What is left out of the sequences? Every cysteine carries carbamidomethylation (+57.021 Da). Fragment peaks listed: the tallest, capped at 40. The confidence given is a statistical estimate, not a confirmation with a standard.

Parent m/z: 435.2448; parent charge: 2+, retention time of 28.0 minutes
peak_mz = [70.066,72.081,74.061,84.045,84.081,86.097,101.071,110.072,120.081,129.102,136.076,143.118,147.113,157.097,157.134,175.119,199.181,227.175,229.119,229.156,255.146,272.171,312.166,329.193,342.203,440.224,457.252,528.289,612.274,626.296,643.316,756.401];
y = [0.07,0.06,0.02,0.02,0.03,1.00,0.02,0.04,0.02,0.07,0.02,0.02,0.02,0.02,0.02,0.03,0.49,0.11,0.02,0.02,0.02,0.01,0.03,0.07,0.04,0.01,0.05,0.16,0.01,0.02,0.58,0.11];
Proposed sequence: LLDAQGPR
Conf.: 0.99
Modified residues: none
Formula: C37H64N12O12
Precursor mass error: -1.9 ppm
Matched intensity: 88%
Measured neutral mass: 868.475 Da
Order taken from the database: none
Peak labels:
70.066 imm P
84.045 imm Q-NH3
86.097 imm L/I
101.071 imm Q
175.119 y1
199.181 a2
227.175 b2
229.119 internal-LD
255.146 y2-NH3
272.171 y2
312.166 y3-NH3
329.193 y3
342.203 b3
440.224 y4-NH3
457.252 y4
528.289 y5
643.316 y6
756.401 y7

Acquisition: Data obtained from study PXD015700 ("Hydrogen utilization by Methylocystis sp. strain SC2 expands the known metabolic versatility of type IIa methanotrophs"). Source species: Methylocystis hydrogenophila. Sample details: strain: SC2; material: cells. Protease: trypsin. For these measurements the instrument was Q Exactive.